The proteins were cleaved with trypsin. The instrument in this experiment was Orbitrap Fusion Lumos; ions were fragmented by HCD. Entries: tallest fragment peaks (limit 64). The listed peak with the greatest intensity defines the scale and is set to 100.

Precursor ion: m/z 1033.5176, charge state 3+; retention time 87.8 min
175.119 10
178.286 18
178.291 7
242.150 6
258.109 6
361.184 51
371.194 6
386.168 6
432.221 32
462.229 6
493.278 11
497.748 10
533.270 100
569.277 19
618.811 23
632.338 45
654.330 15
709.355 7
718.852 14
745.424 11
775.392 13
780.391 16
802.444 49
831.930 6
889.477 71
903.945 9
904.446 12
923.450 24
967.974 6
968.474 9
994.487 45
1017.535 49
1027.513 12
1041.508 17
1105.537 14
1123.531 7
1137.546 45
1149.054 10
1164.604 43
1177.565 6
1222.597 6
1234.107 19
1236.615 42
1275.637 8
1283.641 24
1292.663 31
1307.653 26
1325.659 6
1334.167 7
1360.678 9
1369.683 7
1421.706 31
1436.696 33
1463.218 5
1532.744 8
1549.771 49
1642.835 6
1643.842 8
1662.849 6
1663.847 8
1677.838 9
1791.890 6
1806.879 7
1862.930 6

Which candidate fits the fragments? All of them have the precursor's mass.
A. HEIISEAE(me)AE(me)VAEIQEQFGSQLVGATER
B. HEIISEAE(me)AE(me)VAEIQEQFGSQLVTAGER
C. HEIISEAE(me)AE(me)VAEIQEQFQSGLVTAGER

HEIISEAE(me)AE(me)VAEIQEQFQSGLVTAGER, choice C. Compare the matched b and y ions: 37 for A, 41 for B and 45 for C.

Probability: 0.90
Annotated peaks: {"y1": 175.119, "int IQ": 242.150, "int QE": 258.109, "y3": 361.184, "int EIQ": 371.194, "int QEQ": 386.168, "y4": 432.221, "b8(2+)": 462.229, "b4": 493.278, "b9(2+)": 497.748, "y5": 533.270, "b10(2+)": 569.277, "b11(2+)": 618.811, "y6": 632.338, "b12(2+)": 654.330, "b6": 709.355, "b13(2+)": 718.852, "y7": 745.424, "b14(2+)": 775.392, "b7": 780.391, "y8": 802.444, "y15(2+)": 831.930, "y9": 889.477, "b16(2+)": 903.945, "b16(2+) isotope": 904.446, "b8": 923.450, "b17(2+)": 967.974, "b17(2+) isotope": 968.474, "b9": 994.487, "y10": 1017.535, "precursor-H2O(3+)": 1027.513, "b18(2+)": 1041.508, "b19(2+)": 1105.537, "b10": 1137.546, "b20(2+)": 1149.054, "y11": 1164.604, "b21(2+)": 1177.565, "b22(2+)": 1234.107, "b11": 1236.615, "y12-NH3": 1275.637, "b23(2+)": 1283.641, "y12": 1292.663, "b12": 1307.653, "b24-NH3(2+)": 1325.659, "b24(2+)": 1334.167, "b25-H2O(2+)": 1360.678, "b25(2+)": 1369.683, "y13": 1421.706, "b13": 1436.696, "y14-NH3": 1532.744, "b14": 1549.771, "y15": 1662.849, "y15 isotope": 1663.847, "b15": 1677.838, "y16": 1791.890, "b16": 1806.879, "y17": 1862.930}